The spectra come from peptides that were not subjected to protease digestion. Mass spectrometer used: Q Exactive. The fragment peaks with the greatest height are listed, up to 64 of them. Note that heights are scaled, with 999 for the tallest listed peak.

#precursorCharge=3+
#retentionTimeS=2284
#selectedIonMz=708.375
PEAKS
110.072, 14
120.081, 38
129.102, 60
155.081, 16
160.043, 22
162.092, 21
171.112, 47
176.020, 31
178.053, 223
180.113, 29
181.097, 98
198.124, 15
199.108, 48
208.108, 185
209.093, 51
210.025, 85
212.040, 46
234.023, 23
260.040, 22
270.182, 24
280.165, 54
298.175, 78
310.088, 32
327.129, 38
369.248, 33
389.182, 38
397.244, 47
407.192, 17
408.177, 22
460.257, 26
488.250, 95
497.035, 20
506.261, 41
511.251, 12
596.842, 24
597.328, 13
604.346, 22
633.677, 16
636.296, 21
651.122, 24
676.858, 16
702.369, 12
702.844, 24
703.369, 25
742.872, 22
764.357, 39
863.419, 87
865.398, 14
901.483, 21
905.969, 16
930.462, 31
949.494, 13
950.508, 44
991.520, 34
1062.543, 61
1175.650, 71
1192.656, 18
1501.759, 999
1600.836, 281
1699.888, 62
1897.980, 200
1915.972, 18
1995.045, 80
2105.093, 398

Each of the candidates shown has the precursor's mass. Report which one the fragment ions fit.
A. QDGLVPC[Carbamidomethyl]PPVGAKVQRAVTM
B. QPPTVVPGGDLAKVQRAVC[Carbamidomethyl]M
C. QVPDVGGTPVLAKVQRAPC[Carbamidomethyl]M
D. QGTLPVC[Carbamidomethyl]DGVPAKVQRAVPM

(B)
b and y ions that find a matching peak: 1 for A, 14 for B, 3 for C and 1 for D.

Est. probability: 99%
Interpreted peaks: 310.088 (y(2)), 636.296 (y(5)), 764.357 (y(6)), 863.419 (y(7)), 991.520 (y(8)), 1062.543 (y(9)), 1175.650 (y(10)), 702.844 (y(13)++), 1501.759 (y(14)), 1600.836 (y(15)), 1699.888 (y(16)), 1897.980 (y(18)), 949.494 (y(18)++), 1995.045 (y(19)), 742.872 (y(14)-NH3++), 208.108 (b(2)-H2O), 209.093 (b(2)-NH3), 407.192 (b(4)-NH3), 506.261 (b(5)-NH3), 604.346 (b(6)-H2O), 930.462 (b(10)-H2O), 198.124 (a(2)), 702.369 (precursor-H2O+++), 155.081 (int(PG)), 171.112 (int(AV)), 181.097 (int(PT-H2O)), 199.108 (int(PT)), 280.165 (int(PTV-H2O)), 298.175 (int(PTV)), 327.129 (int(PGGD)), 397.244 (int(PTVV)), 511.251 (int(PGGDLA))